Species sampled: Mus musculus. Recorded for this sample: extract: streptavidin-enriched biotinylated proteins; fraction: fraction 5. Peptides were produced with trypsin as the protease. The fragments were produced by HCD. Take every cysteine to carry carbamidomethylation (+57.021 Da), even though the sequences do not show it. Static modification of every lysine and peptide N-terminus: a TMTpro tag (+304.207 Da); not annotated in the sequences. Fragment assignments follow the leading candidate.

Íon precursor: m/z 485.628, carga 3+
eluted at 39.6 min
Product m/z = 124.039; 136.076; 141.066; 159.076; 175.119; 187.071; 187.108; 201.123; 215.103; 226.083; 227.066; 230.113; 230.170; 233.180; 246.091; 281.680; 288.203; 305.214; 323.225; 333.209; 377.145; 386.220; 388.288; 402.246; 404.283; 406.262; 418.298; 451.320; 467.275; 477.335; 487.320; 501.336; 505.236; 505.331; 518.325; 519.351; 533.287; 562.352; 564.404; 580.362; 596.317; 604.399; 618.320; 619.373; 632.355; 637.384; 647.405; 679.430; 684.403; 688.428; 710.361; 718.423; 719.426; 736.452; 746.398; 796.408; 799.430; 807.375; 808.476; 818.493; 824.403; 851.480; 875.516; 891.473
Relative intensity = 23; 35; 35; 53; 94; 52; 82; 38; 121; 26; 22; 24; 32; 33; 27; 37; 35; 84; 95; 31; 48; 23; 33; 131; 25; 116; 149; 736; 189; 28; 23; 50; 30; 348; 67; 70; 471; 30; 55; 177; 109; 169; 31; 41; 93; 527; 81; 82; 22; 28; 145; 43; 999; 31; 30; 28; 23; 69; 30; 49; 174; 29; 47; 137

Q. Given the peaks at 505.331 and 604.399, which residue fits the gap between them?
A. The distance between the peaks is 99.068, which fits the residue mass of valine (V), 99.068.

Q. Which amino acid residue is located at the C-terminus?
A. Lysine, written K.

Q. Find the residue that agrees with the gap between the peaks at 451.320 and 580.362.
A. For a gap of 129.042, the match is glutamate (E), with residue mass 129.043.

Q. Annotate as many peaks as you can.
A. 451.32 is y1, 580.36 is y2, 637.38 is y3, 736.45 is y4, 851.48 is y5, 406.26 is b1, 505.33 is b2, 604.40 is b3, 719.43 is b4, 818.49 is b5, 875.52 is b6, 562.35 is y2-H2O, 281.68 is y2-H2O(2+), 619.37 is y3-H2O, 487.32 is b2-H2O, 477.34 is a2, 159.08 is internal GE-CO, 187.07 is internal GE, 187.11 is internal VD-CO, 215.10 is internal VD, 305.21 is whole tag

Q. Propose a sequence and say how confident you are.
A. TVVDVGEK (secure, 99%)
Probably co-isolated: YENNVMNIR [z=3] - 175.12 is y1, 288.20 is y2, 402.25 is y3, 533.29 is y4, 632.36 is y5, 746.40 is y6